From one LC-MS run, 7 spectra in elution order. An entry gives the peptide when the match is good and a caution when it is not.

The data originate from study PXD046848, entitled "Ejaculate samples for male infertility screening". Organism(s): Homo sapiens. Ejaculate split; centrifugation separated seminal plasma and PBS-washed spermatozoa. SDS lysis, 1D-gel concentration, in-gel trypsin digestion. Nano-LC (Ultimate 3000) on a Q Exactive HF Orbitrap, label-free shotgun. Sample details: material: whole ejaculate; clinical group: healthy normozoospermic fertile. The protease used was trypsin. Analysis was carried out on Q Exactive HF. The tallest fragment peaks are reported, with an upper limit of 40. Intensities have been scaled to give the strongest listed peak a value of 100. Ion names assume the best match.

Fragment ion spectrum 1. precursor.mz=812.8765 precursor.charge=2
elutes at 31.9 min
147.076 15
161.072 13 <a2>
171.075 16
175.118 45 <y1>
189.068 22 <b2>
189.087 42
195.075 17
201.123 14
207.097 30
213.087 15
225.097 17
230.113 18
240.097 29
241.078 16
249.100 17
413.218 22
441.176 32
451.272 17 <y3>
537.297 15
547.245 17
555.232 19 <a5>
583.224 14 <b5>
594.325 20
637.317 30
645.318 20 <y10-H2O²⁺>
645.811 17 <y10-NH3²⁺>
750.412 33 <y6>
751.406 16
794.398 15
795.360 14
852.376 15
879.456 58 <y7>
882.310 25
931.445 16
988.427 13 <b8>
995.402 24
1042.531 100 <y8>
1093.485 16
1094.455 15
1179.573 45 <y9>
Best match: GMEQHYELGEYIR (99%)

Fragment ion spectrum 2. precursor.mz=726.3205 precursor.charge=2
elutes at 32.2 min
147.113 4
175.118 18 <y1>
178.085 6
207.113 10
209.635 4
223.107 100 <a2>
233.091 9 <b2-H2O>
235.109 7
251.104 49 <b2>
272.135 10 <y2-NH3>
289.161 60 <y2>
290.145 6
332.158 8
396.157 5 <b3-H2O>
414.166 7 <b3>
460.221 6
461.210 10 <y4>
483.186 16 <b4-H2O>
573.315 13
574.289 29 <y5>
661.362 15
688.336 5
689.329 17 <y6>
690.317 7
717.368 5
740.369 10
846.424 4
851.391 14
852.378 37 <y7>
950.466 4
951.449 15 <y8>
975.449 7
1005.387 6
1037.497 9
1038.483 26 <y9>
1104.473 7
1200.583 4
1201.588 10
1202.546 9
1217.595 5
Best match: SYYSVYDLGN[+0.9840]NR (95%)

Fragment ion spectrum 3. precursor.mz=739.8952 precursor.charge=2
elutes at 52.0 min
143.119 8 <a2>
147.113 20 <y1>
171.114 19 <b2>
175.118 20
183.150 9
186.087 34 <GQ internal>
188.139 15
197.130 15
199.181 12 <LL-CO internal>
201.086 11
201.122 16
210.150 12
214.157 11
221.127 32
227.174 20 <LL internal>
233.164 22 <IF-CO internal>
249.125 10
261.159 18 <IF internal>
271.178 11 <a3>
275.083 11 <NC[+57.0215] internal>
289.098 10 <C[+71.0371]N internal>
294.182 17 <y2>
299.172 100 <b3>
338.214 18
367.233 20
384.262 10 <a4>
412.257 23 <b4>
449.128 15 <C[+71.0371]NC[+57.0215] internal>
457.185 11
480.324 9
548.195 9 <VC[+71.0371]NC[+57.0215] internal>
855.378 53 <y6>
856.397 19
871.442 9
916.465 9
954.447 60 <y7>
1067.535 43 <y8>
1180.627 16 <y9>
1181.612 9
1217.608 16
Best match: IGQLLVC[+71.0371]NC[+57.0215]IFK (70%)

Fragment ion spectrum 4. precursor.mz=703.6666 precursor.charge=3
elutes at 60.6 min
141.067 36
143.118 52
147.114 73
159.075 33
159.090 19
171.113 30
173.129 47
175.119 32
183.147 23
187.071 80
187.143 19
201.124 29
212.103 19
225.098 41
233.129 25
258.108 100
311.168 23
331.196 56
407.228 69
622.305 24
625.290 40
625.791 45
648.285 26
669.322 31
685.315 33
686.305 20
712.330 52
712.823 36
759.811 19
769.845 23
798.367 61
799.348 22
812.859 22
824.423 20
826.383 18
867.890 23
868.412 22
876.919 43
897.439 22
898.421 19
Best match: no peptide assigned

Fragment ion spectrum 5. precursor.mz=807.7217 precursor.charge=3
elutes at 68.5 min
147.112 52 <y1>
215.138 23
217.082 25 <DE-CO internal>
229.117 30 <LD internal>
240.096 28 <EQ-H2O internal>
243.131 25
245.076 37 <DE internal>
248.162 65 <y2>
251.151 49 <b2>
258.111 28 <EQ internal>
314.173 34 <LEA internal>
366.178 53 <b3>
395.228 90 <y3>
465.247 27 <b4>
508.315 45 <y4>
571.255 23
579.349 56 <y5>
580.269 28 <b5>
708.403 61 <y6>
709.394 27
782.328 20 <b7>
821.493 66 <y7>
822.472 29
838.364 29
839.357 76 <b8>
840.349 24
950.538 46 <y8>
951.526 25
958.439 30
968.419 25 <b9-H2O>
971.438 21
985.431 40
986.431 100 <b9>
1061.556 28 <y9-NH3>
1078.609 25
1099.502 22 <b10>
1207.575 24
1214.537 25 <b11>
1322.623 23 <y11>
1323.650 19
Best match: LHDVN[+0.9840]SDGFLDEQELEALFTK (98%)

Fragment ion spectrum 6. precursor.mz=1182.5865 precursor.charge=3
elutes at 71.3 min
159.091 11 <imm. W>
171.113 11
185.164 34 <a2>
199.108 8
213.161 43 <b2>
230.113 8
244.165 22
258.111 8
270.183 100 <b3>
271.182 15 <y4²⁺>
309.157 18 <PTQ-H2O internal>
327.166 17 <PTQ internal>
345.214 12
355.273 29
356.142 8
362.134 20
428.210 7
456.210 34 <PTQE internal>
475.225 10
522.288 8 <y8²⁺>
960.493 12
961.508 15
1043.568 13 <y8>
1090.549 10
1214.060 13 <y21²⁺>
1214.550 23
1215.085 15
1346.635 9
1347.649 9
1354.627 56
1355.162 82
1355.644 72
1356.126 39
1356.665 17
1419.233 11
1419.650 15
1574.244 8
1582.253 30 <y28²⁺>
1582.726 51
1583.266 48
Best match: VLGLPTQEPALGTTC[+71.0371]YASGWGSIEPEEFLRPR (30%)

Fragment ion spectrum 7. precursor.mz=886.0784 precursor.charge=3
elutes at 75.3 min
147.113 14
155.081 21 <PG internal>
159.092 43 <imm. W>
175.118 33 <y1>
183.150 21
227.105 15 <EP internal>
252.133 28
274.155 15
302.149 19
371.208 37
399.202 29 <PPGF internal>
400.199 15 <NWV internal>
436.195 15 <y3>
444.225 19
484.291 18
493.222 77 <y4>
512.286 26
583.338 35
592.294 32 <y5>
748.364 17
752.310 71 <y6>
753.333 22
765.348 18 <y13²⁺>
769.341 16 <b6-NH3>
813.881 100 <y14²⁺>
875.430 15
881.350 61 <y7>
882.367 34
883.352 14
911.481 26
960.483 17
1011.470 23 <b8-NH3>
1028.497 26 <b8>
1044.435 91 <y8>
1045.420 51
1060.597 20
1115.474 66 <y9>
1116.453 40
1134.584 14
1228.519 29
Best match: WAENWVLEPPGFLAYEC[+57.0215]VGTC[+57.0215]R at M+2 (90%)